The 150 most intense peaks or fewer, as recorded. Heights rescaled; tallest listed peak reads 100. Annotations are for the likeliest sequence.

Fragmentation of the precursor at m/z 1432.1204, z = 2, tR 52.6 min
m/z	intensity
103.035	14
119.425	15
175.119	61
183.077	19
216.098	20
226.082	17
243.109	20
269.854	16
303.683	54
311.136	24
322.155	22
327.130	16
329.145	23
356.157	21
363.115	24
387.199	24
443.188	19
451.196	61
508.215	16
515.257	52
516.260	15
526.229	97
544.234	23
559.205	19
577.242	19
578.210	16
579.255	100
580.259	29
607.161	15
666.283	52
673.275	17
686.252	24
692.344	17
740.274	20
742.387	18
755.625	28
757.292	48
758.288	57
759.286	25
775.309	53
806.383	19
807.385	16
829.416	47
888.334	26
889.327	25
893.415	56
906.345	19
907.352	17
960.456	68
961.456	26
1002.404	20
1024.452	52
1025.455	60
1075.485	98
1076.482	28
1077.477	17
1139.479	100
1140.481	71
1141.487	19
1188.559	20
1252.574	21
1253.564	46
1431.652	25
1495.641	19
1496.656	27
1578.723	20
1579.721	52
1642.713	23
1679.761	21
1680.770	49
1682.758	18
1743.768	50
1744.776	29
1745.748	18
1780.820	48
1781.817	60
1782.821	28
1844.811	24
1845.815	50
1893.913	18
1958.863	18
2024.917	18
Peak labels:
| m/z | ion |
|---|---|
| 175.119 | y1 |
| 322.155 | y2 |
| 451.196 | y3 |
| 579.255 | y4 |
| 692.344 | y5 |
| 806.383 | y6 |
| 893.415 | y7 |
| 1024.452 | y8 |
| 1139.479 | y9 |
| 1252.574 | y10 |
| 1495.641 | y12 |
| 1642.713 | y13 |
| 1743.768 | y14 |
| 1844.811 | y15 |
| 329.145 | b3 |
| 443.188 | b4 |
| 544.234 | b5 |
| 775.309 | b7 |
| 906.345 | b8 |
| 387.199 | y3-CH4SO |
| 515.257 | y4-CH4SO |
| 742.387 | y6-CH4SO |
| 829.416 | y7-CH4SO |
| 960.456 | y8-CH4SO |
| 1075.485 | y9-CH4SO |
| 1188.559 | y10-CH4SO |
| 1431.652 | y12-CH4SO |
| 1578.723 | y13-CH4SO |
| 1679.761 | y14-CH4SO |
| 1780.820 | y15-CH4SO |
| 183.077 | b2-H2O |
| 311.136 | b3-H2O |
| 526.229 | b5-H2O |
| 686.252 | b6-H2O |
| 757.292 | b7-H2O |
| 888.334 | b8-H2O |
| 1002.404 | b9-NH3 |
| 216.098 | internal NT |
| 243.109 | internal QN |
| 363.115 | internal C[Carbamidomethyl]AM |
| 516.260 | y4-CH4SO M+1 |
| 580.259 | y4 M+1 |
| 807.385 | y6 M+1 |
| 907.352 | b8 M+1 |
| 961.456 | y8-CH4SO M+1 |
| 1025.455 | y8 M+1 |
| 1076.482 | y9-CH4SO M+1 |
| 1077.477 | y9-CH4SO M+2 |
| 1140.481 | y9 M+1 |
| 1141.487 | y9 M+2 |
| 1496.656 | y12 M+1 |
| 1744.776 | y14 M+1 |
| 1781.817 | y15-CH4SO M+1 |
| 1782.821 | y15-CH4SO M+2 |
| 1845.815 | y15 M+1 |
First choice: EAQNTC[Carbamidomethyl]AMLTTFNEIDMSNIQEM[Oxidation]R, 0.99
Modified residues: carbamidomethylation on C6 and oxidation on M23
Formula: C115H187N33O44S4
Monoisotopic mass: 2862.2293 Da
Precursor error: -1.0 ppm
Taxon: Homo sapiens
Observed mass: 2862.226 Da
Stretches of unproven order: E1-Q3, C6-A7, N13-E14

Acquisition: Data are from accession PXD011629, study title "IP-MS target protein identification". Experimental condition: material: SDS-PAGE gel band of immunoprecipitate; treatment: immunoprecipitation with monoclonal antibody; extract: antibody pull-down, in-gel digest. The proteins were cleaved with trypsin. Precursors were fragmented using HCD.